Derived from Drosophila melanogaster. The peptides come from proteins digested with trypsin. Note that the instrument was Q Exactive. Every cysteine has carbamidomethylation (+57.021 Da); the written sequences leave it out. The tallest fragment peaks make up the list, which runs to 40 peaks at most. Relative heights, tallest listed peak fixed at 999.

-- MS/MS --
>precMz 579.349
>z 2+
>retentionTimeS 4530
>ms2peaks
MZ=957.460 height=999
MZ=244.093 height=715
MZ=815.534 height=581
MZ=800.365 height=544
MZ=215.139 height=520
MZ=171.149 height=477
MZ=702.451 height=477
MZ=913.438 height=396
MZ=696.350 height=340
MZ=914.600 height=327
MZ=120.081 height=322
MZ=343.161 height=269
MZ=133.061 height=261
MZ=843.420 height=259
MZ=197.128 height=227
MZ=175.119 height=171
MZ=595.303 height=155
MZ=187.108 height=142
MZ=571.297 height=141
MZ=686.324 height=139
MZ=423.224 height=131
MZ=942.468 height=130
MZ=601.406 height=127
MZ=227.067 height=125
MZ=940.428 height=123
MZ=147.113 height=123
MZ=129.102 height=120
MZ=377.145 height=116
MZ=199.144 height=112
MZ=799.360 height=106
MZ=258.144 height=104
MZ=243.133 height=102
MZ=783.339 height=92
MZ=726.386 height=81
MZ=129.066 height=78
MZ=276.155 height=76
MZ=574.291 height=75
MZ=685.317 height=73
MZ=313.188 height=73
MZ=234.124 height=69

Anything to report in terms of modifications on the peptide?
No, there is none to report.

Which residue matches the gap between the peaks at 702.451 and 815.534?
The separation is 113.083, consistent with leucine or isoleucine (L/I) at residue mass 113.084.

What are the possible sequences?
DQVITSLLIR [confident]

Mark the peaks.
b2 244.093
y7 815.534
y6 702.451
y8 914.600
b3 343.161
y1 175.119
y5 601.406
b2-NH3 227.067
Further peaks fit a co-eluting peptide: VVNFTCFLR, charge 2, m/z 578.30; its peaks: b2 199.144, b3 313.188, y4 595.303, y5 696.350, y6 843.420, y7 957.460